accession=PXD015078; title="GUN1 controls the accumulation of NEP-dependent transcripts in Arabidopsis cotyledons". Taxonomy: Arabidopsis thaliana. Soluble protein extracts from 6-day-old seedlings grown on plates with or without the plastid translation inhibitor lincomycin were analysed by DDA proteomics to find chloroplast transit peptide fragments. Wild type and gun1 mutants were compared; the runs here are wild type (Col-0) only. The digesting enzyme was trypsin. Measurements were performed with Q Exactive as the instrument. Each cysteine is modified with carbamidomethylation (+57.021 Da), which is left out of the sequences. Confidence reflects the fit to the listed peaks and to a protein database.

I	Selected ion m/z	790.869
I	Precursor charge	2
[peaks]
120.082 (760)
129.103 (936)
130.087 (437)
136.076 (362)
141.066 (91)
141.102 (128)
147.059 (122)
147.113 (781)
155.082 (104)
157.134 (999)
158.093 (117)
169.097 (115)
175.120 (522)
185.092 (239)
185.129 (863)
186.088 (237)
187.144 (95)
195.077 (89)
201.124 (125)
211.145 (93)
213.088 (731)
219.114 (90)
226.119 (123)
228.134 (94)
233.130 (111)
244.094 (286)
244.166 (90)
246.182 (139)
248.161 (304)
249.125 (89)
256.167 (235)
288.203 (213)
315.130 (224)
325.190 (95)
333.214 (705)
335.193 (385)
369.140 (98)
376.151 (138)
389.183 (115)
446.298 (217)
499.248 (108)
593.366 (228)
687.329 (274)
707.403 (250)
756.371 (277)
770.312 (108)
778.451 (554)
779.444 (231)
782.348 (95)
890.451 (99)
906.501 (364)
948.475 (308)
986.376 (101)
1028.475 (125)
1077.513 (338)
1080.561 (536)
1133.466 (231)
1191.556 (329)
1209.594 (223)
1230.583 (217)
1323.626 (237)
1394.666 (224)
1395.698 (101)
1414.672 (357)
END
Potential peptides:
1. S[Formyl]PYQEHTDFLSTK: medium, 65%
2. [Formyl]-SPYQEHTDFLSTK: very low, 20%
These differ only in where the modification sits.
Observed mass: 1579.723 Da
Fragment annotation, assuming the first:
147.113  y1
248.161  y2
335.193  y3
948.475  y8
1077.513  y9
213.088  b2
376.151  b3
770.312  b6
986.376  b8
1133.466  b9
129.103  y1-H2O
130.087  y1-NH3
195.077  b2-H2O
185.092  a2
782.348  prec-NH3^2
389.183  internal PYQ
120.082  F immonium
136.076  Y immonium